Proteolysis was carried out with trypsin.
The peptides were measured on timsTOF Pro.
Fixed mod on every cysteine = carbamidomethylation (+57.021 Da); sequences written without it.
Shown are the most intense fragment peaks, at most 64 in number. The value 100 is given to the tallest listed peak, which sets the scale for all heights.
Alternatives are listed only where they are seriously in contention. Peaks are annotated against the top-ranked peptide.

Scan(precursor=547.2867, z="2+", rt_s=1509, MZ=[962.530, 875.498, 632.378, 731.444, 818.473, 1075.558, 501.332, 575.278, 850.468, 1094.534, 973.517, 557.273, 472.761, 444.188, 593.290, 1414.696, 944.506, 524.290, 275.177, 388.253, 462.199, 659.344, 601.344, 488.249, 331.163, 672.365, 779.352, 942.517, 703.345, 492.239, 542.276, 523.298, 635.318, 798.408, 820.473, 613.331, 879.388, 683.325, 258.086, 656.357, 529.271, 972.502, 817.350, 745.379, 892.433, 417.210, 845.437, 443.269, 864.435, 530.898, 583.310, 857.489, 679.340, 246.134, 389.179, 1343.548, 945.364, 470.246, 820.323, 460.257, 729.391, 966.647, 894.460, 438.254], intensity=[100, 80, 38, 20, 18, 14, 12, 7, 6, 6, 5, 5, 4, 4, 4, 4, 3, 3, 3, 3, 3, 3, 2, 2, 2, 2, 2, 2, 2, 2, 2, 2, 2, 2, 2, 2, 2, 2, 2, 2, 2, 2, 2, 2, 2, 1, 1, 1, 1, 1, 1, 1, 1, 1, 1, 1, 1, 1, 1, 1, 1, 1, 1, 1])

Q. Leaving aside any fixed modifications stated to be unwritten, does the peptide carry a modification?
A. No reportable modification.

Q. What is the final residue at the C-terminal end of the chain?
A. K (lysine).

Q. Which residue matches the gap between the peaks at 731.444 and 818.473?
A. It works out to 87.029, which fits serine (S) (residue mass 87.032).

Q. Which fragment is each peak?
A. 388.253 y4; 501.332 y5; 632.378 y6; 731.444 y7; 818.473 y8; 875.498 y9; 438.254 y9 2+; 962.530 y10; 462.199 b5; 857.489 y9-H2O; 472.761 y10-H2O 2+; 258.086 b3-H2O; 444.188 b5-H2O

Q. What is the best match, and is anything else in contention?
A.
1. MSGSVMLIGAK, 0.99

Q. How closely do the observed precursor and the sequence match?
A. Theoretical m/z = 547.2908, thus error = -7.6 ppm.